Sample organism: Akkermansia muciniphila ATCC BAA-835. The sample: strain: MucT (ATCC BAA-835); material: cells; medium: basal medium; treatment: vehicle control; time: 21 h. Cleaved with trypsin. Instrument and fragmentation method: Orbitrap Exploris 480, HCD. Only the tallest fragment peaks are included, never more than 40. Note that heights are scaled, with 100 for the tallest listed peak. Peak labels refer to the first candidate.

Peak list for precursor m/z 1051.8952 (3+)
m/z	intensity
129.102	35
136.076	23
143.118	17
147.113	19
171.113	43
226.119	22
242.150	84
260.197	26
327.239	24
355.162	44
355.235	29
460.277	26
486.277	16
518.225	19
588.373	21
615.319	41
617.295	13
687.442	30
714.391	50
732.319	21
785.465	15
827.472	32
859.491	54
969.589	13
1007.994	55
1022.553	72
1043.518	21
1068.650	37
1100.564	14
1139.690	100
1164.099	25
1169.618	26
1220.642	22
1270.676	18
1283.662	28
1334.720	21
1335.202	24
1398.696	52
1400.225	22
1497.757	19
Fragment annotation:
147.113	y1 +K
260.197	y2 +I
460.277	y4 +AE
588.373	y5 +K
687.442	y6 +V
859.491	y8 +GD
1022.553	y9 +Y
1169.618	y10 +F
1283.662	y11 +N
1398.696	y12 +D
1497.757	y13 +V
1007.994	y17^2
1043.518	y18^2 +A
1164.099	y20^2 +KL
1220.642	y21^2 +L
1400.225	y24^2 +MEV
171.113	b2 +VA
242.150	b3 +A
355.235	b4 +L
486.277	b5 +M
615.319	b6 +E
714.391	b7 +V
827.472	b8 +L
1068.650	b10 +KL
1139.690	b11 +A
129.102	y1-H2O
143.118	a2
327.239	a4
226.119	internal-PQ
355.162	internal-PQE
518.225	internal-PQEY
617.295	internal-PQEYV
732.319	internal-PQEYVD
136.076	Y immonium
Ranking:
1. VAALMEVLKLAPQEYVDNFYGDVKAEIK - confident, 99%
Modifications: none
Elemental formula: C145H229N33O43S
Error: +5.4 ppm
Share of listed intensity explained: 92%
Bond coverage: 20 of 27
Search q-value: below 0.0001
Protein: Thioredoxin domain (Amuc_0147, B2ULU7)
Residues: 164-191
Measured neutral mass: 3152.664 Da